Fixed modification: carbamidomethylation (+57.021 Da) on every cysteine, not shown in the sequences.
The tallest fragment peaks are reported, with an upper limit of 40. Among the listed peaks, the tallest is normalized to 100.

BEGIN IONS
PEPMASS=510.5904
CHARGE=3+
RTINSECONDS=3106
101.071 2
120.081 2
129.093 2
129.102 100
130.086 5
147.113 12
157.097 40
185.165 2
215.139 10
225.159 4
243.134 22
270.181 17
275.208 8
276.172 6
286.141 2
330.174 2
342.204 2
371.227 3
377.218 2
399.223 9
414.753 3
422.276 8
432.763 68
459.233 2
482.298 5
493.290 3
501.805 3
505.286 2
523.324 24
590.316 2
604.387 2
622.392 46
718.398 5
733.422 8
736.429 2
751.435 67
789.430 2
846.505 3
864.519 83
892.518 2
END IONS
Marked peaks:
147.11 y1 +K
505.29 y5
718.40 y8 +GGV
789.43 y9 +A
129.10 y1-18
130.09 y1-17
101.07 Q immonium
120.08 F immonium
Peptide call: EAHGFAQAGGVMGAVK
Posterior probability: 90%
Modified residues: none
Molecular formula: C66H104N20O20S
Mass error: +2.4 ppm
Share of listed intensity explained: 22%
Backbone bonds with an ion: 4 of 15
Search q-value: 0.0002
Residues the ladder does not order: E1-Q7, G9-V11, M12-V15
Likely interfering peptide: GVLEVTFKK (2+, m/z 510.81): b2 157.10, b3 270.18, y2 275.21, b4 399.22, y3 422.28, y4 523.32, y5 622.39, y6 751.44, y7 864.52

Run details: The protease here was trypsin. These are HCD spectra acquired on Orbitrap Exploris 480.